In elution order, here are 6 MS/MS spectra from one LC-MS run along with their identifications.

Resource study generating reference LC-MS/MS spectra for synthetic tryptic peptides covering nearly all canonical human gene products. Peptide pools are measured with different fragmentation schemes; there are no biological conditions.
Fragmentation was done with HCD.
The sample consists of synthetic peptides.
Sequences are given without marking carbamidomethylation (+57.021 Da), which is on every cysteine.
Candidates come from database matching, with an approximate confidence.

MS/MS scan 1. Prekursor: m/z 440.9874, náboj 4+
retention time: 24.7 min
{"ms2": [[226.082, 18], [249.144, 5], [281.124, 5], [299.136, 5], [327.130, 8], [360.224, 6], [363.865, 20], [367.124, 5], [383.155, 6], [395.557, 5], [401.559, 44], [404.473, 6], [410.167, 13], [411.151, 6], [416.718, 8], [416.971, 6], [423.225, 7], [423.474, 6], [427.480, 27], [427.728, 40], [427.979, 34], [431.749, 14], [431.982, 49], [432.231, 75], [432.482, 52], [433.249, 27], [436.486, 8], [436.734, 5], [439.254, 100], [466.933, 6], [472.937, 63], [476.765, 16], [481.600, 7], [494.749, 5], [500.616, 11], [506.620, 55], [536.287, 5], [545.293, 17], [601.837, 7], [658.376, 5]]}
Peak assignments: 226.082 (b2-H2O) | 249.144 (y5 2+) | 327.130 (b3-H2O) | 360.224 (y4) | 363.865 (y11 3+) | 401.559 (y12 3+) | 433.249 (y9 2+) | 436.486 (precursor-H2O 4+) | 436.734 (precursor-NH3 4+) | 439.254 (y13 3+) | 472.937 (y14 3+) | 476.765 (y10 2+) | 506.620 (y15 3+) | 536.287 (y11-H2O 2+) | 545.293 (y11 2+) | 601.837 (y12 2+) | 658.376 (y13 2+)
Sequence: ENTTLLHSPGTLHAAAK (0.99)
Bonds covered: 9 of 16

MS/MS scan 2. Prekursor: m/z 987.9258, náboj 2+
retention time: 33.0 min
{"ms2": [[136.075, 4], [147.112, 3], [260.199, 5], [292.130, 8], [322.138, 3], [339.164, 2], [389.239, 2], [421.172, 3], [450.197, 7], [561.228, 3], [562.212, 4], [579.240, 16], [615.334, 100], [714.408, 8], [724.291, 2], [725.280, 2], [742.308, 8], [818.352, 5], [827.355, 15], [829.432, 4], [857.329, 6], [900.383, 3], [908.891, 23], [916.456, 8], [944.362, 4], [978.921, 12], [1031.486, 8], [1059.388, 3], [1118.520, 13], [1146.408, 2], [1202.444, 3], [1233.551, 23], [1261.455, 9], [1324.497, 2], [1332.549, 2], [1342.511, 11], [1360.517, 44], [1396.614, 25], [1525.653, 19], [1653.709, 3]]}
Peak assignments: 136.075 (imm. Y) | 147.112 (y1) | 260.199 (y2) | 292.130 (internal YQ) | 322.138 (b3) | 389.239 (y3) | 421.172 (internal YQE) | 450.197 (b4) | 561.228 (b5-H2O) | 562.212 (b5-NH3) | 579.240 (b5) | 615.334 (y5) | 714.408 (y6) | 724.291 (b6-H2O) | 725.280 (b6-NH3) | 742.308 (b6) | 818.352 (y14-H2O 2+) | 827.355 (y14 2+) | 829.432 (y7) | 857.329 (b7) | 900.383 (y15-NH3 2+) | 908.891 (y15 2+) | 916.456 (y8) | 944.362 (b8) | 978.921 (precursor-H2O 2+) | 1031.486 (y9) | 1059.388 (b9) | 1118.520 (y10) | 1146.408 (b10) | 1233.551 (y11) | 1261.455 (b11) | 1342.511 (b12-H2O) | 1360.517 (b12) | 1396.614 (y12) | 1525.653 (y13) | 1653.709 (y14)
Sequence: SAYQEYDSDSDVPEELK (0.99)
Bonds covered: 14 of 16

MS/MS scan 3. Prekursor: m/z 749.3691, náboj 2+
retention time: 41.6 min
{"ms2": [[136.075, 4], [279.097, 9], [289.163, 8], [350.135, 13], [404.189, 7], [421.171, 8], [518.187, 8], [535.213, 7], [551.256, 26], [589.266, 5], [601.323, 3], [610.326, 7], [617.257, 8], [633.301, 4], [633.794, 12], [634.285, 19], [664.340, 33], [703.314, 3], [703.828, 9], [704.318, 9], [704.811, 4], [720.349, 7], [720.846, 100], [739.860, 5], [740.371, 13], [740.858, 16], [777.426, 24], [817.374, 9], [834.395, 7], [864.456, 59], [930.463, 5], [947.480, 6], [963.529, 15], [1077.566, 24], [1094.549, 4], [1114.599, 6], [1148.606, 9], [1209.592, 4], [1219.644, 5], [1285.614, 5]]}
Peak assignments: 136.075 (imm. Y) | 279.097 (b2) | 289.163 (y2) | 350.135 (b3) | 404.189 (y3) | 421.171 (b4) | 518.187 (b5-NH3) | 535.213 (b5) | 551.256 (y4) | 601.323 (y11-H2O 2+) | 610.326 (y11 2+) | 617.257 (b6-NH3) | 634.285 (b6) | 664.340 (y5) | 740.371 (precursor-H2O 2+) | 740.858 (precursor-NH3 2+) | 777.426 (y6) | 817.374 (b8-NH3) | 834.395 (b8) | 864.456 (y7) | 930.463 (b9-NH3) | 947.480 (b9) | 963.529 (y8) | 1077.566 (y9) | 1094.549 (b10) | 1148.606 (y10) | 1219.644 (y11)
Sequence: YDAANVSLIFDNR (0.99)
Bonds covered: 10 of 12

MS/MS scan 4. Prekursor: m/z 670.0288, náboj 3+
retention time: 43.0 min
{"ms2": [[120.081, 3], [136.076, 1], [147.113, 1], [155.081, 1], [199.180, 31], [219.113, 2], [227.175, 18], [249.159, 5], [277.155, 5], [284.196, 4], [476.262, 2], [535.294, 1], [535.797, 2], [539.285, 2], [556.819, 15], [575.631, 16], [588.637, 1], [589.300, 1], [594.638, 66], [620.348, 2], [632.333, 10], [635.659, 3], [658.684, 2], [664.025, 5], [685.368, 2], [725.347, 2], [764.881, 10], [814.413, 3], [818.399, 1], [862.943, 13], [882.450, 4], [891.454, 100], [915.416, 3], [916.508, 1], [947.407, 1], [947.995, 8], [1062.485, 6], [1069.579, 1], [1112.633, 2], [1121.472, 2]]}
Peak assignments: 120.081 (imm. F) | 147.113 (y1) | 155.081 (internal GP) | 199.180 (a2) | 227.175 (b2) | 284.196 (b3) | 535.294 (y9 2+) | 535.797 (y9 2+ isotope) | 575.631 (y15 3+) | 594.638 (y16 3+) | 620.348 (y11 2+) | 632.333 (y17 3+) | 664.025 (precursor-H2O 3+) | 764.881 (y13 2+) | 814.413 (y14 2+) | 862.943 (y15 2+) | 882.450 (y16-H2O 2+) | 891.454 (y16 2+) | 947.995 (y17 2+) | 1069.579 (y9)
Sequence: LLGPVCEAVHSHFLSLTK (0.90)
Bonds covered: 8 of 17

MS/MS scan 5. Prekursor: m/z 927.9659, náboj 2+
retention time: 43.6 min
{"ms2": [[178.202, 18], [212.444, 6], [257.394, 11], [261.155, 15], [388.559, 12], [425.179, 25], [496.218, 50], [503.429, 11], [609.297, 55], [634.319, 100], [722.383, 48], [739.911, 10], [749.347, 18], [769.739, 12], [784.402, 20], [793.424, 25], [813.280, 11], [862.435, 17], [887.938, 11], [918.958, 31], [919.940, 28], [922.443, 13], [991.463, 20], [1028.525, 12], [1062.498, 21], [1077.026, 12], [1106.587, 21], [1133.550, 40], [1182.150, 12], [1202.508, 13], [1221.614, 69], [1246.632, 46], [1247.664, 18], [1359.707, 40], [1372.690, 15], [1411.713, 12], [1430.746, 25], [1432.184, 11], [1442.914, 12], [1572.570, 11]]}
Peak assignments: 261.155 (y2) | 425.179 (b4) | 496.218 (b5) | 609.297 (b6) | 634.319 (y5) | 722.383 (b7) | 749.347 (y6) | 784.402 (y14 2+) | 793.424 (b8) | 862.435 (y7) | 918.958 (precursor-H2O 2+) | 991.463 (y8) | 1062.498 (y9) | 1106.587 (b11) | 1133.550 (y10) | 1221.614 (b12) | 1246.632 (y11) | 1359.707 (y12) | 1430.746 (y13)
Sequence: DTAHAIIAAELDPEFNK (0.99)
Bonds covered: 11 of 16

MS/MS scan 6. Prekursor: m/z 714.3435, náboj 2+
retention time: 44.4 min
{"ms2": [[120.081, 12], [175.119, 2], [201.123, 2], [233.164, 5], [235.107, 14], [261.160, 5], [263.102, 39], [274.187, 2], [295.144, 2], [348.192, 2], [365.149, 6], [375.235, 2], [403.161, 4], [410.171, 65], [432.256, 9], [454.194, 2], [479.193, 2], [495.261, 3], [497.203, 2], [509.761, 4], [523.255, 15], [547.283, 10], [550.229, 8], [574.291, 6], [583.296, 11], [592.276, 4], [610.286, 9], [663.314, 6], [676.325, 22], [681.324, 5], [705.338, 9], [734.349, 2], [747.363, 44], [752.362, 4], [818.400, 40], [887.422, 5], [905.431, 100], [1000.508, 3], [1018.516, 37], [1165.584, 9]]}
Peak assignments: 120.081 (imm. F) | 175.119 (y1) | 201.123 (internal LS) | 233.164 (internal FL-CO) | 235.107 (a2) | 261.160 (internal FL) | 263.102 (b2) | 274.187 (y2) | 295.144 (internal FF) | 348.192 (internal FLS) | 375.235 (y3) | 410.171 (b3) | 432.256 (y4) | 495.261 (a4) | 509.761 (y10 2+) | 523.255 (b4) | 547.283 (y5) | 574.291 (y11-H2O 2+) | 583.296 (y11 2+) | 592.276 (b5-H2O) | 610.286 (b5) | 663.314 (b6-H2O) | 676.325 (y6) | 681.324 (b6) | 705.338 (precursor-H2O 2+) | 734.349 (b7-H2O) | 747.363 (y7) | 752.362 (b7) | 818.400 (y8) | 887.422 (y9-H2O) | 905.431 (y9) | 1000.508 (y10-H2O) | 1018.516 (y10) | 1165.584 (y11)
Sequence: DFFLSAAEDGTVR (0.99)
Bonds covered: 11 of 12